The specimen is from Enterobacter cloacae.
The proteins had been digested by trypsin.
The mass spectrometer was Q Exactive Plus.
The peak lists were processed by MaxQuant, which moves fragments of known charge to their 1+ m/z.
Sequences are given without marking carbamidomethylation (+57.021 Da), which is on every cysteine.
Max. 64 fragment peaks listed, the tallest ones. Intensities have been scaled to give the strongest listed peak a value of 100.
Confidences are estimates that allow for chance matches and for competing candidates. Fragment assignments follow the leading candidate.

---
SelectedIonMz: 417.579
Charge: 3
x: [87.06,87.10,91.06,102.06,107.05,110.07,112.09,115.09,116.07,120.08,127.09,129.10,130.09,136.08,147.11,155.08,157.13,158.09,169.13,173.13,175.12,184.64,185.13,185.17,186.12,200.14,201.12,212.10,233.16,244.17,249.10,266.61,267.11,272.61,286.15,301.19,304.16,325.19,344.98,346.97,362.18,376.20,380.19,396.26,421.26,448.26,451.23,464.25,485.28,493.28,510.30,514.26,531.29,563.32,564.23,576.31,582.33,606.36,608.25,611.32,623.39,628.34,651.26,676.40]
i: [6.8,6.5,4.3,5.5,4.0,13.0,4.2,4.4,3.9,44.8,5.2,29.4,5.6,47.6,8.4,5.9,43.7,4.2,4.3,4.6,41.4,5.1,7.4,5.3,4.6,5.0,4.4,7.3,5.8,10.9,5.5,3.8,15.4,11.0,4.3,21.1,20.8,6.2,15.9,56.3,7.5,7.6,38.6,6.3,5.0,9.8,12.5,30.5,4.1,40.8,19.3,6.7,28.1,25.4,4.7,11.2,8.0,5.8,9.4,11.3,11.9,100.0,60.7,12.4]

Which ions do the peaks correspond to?
y1 (175.12), y2 (304.16), y4 (531.29), y5 (628.34), b2 (186.12), b4 (396.26), b5 (510.30), b6 (623.39), y1-17 (158.09), y2-18 (286.15), y4-17 (514.26), y5-17 (611.32), b5-17 (493.28), b6-17 (606.36), internal-PLN (325.19), immonium N (87.06), immonium R-17 (112.09)

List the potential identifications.
KGPLNLPNLT(+27.99)R (confidence 90%)

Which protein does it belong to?
Phosphopentomutase (deoB, A0A7H8U978), residues 48 to 58.